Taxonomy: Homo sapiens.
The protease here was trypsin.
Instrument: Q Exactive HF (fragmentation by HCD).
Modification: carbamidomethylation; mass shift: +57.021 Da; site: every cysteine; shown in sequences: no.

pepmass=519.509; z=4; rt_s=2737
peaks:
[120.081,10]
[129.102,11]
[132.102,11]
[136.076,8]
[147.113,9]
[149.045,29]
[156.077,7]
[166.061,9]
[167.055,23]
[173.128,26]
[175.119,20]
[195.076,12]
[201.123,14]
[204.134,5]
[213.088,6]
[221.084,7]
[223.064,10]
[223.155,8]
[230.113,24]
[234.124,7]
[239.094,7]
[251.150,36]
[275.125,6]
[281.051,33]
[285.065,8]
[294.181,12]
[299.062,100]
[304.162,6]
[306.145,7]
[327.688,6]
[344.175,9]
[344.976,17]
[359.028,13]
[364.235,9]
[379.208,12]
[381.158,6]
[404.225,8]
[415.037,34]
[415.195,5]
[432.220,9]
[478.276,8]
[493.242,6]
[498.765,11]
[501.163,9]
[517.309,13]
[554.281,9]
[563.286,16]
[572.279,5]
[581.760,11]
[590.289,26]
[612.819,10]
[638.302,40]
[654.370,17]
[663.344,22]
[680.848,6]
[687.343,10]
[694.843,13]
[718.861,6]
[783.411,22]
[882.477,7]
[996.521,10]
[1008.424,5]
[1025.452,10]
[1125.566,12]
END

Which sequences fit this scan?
{"LHQVVETSHEDLPASQER": "firm"}

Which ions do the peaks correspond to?
175.119 -> y1 | 223.155 -> a2 | 251.150 -> b2 | 304.162 -> y2 | 344.175 -> y6^2 | 379.208 -> b3 | 404.225 -> b7^2 | 415.195 -> y3-17 | 432.220 -> y3 | 478.276 -> b4 | 572.279 -> y5-18 | 590.289 -> y5 | 638.302 -> b11^2 | 687.343 -> y6 | 694.843 -> b12^2
Probable second peptide in the scan: TQTVENVEHLQTR, 3+, precursor 518.93. Ions: 230.113 -> b2 | 517.309 -> y4 | 654.370 -> y5 | 783.411 -> y6 | 882.477 -> y7 | 996.521 -> y8 | 1125.566 -> y9